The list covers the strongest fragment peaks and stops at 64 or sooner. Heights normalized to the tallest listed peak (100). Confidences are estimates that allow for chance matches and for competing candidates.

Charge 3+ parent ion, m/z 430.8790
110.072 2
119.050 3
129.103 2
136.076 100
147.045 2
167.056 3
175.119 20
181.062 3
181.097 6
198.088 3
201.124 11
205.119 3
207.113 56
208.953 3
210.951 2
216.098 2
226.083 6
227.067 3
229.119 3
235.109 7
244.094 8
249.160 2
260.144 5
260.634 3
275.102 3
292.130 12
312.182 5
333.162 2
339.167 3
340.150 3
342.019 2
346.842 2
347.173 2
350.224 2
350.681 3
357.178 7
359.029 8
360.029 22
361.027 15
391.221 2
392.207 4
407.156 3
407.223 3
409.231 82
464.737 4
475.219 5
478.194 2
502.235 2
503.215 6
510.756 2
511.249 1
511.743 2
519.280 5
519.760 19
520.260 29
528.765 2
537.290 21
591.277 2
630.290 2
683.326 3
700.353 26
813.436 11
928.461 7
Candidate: AYQDLYQPHR
Estimated probability: 99%
Modified residues: none; Chemical formula: C58H83N17O17; Monoisotopic mass: 1289.6153 Da; Precursor error: -0.1 ppm; Matched intensity: 79%; Bonds covered: 8 of 9; From protein: Voltage-dependent L-type calcium channel subunit beta-3 (CACNB3, P54284); Taxon: Homo sapiens; Observed mass: 1289.615 Da; Stretches of unproven order: A1-Y2
Ion assignments: 110.072 = immonium H, 136.076 = immonium Y, 175.119 = y1, 201.124 = internal DL-CO, 205.119 = y3++, 207.113 = a2, 216.098 = internal QD-CO, 229.119 = internal DL, 235.109 = b2, 244.094 = internal QD, 260.634 = y4-NH3++, 292.130 = internal YQ, 312.182 = y2, 350.681 = y5++, 357.178 = internal QDL, 391.221 = y3-H2O, 392.207 = y3-NH3, 407.156 = internal YQD, 407.223 = y6++, 409.231 = y3, 464.737 = y7++, 478.194 = b4, 519.280 = y4-H2O, 519.760 = y8-H2O++, 520.260 = y4-NH3, 528.765 = y8++, 537.290 = y4, 591.277 = b5, 683.326 = y5-NH3, 700.353 = y5, 813.436 = y6, 928.461 = y7

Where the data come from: Source organism: Homo sapiens. Method used for fragmentation: HCD.